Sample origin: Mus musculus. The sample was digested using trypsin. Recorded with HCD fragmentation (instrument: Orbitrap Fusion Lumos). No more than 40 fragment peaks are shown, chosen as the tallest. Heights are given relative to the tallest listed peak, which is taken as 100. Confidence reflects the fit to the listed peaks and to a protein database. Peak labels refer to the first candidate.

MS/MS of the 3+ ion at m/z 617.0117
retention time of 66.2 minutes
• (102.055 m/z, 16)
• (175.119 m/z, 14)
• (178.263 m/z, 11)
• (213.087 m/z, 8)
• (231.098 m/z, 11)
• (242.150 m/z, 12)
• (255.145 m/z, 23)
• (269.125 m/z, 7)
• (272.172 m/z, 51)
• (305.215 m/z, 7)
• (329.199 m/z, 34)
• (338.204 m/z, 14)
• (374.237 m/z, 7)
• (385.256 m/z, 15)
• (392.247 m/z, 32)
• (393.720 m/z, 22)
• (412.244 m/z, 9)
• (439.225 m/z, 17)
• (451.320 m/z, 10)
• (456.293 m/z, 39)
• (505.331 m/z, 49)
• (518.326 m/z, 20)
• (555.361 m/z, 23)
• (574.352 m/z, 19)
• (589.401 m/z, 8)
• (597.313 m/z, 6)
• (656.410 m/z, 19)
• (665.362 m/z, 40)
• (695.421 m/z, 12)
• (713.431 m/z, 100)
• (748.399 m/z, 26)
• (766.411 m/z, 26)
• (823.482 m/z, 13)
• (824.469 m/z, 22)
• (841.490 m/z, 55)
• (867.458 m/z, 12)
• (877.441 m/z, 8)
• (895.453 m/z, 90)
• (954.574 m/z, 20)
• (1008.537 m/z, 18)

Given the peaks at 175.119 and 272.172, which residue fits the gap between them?
Between the peaks lies a gap of 97.053, matching proline (P), for which the residue mass is 97.053.

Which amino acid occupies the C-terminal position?
R (arginine).

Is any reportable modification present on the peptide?
Yes, the following: a TMTpro tag on the N-terminus and carbamidomethylation on C3.

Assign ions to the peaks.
{"175.119": "y1 +R", "272.172": "y2 +P", "385.256": "y3 +I", "456.293": "y4 +A", "555.361": "y5 +V", "656.410": "y6 +T", "713.431": "y7 +G", "841.490": "y8 +Q", "954.574": "y9 +L", "392.247": "b1 +(tmtpro)-S", "505.331": "b2 +L", "665.362": "b3 +C(cam)", "766.411": "b4 +T", "895.453": "b5 +E", "1008.537": "b6 +L", "255.145": "y2-NH3", "695.421": "y7-H2O", "823.482": "y8-H2O", "824.469": "y8-NH3", "412.244": "y8-H2O 2+", "748.399": "b4-H2O", "877.441": "b5-H2O", "867.458": "a5", "213.087": "internal TE-H2O", "231.098": "internal TE", "242.150": "internal LQ", "102.055": "imm(E)", "305.215": "whole tag"}

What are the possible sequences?
(tmtpro)-SLC(cam)TELQGTVAIPR, confident

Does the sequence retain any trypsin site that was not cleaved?
Missed sites: 0.

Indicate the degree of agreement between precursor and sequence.
Expected m/z 617.0106; deviation +1.8 ppm.

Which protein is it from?
Mannose-binding protein A (Mbl1, P39039), residues 144 to 157.

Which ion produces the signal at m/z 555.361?
m/z 555.361 is labelled y5, which refers to the last 5 residues (VAIPR), charge 1+.